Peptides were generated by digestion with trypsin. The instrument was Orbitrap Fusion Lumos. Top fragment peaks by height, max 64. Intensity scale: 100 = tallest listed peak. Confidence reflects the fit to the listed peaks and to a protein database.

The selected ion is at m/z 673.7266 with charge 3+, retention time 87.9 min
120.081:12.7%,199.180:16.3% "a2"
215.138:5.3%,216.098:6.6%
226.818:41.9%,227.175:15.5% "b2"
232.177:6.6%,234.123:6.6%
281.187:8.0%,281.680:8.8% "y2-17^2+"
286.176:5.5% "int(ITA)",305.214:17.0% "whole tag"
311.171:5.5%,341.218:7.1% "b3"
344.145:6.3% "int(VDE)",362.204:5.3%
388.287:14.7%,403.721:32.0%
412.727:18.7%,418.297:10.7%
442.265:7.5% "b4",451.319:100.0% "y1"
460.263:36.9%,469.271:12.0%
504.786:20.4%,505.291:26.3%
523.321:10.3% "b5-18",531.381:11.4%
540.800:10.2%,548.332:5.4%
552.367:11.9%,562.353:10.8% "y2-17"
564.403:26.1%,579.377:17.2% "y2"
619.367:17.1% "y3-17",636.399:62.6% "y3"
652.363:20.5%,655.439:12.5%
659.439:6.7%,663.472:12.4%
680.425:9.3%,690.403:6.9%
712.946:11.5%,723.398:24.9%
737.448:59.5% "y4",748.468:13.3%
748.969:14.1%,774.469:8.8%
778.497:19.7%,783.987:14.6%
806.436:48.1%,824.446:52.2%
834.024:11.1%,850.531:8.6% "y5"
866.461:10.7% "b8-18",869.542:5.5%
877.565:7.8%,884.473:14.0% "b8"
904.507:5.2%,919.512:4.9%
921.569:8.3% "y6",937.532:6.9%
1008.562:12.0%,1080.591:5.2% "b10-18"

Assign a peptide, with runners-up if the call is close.
ILNTVVDEITAITGQK(tmtpro) (99%)